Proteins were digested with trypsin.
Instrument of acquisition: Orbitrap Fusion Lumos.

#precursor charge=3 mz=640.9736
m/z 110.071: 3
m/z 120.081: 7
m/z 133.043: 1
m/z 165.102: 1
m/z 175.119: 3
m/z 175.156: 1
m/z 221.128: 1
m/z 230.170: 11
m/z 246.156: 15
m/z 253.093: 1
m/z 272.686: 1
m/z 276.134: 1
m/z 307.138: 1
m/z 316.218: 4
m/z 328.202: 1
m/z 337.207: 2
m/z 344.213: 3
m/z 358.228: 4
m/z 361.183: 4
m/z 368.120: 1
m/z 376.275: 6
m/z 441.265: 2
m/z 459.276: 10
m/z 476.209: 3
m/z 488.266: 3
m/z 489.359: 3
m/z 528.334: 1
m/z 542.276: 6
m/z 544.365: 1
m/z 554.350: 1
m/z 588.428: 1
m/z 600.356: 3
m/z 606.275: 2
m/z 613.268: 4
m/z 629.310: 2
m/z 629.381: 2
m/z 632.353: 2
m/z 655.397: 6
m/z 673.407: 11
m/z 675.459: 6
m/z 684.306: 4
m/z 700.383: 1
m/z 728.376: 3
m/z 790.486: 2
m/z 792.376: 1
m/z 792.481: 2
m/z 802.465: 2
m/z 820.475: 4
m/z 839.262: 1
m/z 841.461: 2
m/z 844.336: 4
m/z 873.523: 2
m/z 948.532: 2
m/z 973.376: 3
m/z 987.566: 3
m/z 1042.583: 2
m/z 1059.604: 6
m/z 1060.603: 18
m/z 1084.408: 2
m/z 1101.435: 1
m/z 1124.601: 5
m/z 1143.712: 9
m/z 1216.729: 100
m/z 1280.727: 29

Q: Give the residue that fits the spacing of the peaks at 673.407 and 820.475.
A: A difference of 147.068 is observed; it matches phenylalanine (F), residue mass 147.068.

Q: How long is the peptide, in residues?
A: It has 14 residues.

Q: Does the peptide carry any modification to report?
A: Modified: yes (a TMT 6/10/11-plex tag on the N-terminus and carbamidomethylation on C8).

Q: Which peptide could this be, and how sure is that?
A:
#1 (+229.16)-QTITFQEC(+57.02)AHDDAR (0.99)

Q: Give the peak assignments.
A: immonium H at 110.071, immonium F at 120.081, immonium C(cam) at 133.043, y1 at 175.119, whole tag at 230.170, y2 at 246.156, y5++ at 307.138, b1 at 358.228, y3 at 361.183, int. HDD at 368.120, b2-H2O at 441.265, b2 at 459.276, y4 at 476.209, a3 at 544.365, b3-H2O at 554.350, y5 at 613.268, b4-H2O at 655.397, b4 at 673.407, y6 at 684.306, a5 at 792.481, b5-H2O at 802.465, b5 at 820.475, y7 at 844.336, b6 at 948.532, y8 at 973.376, y9-NH3 at 1084.408, y9 at 1101.435

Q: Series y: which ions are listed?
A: y1, y2, y3, y4, y5, y6, y7, y8 and y9.

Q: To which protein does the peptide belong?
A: Nidogen-1 (Nid1, P10493), residues 609 to 622.

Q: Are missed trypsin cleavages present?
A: None.

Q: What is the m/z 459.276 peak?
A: It is b2 at m/z 459.276: the first 2 residues (QT), charge 1+.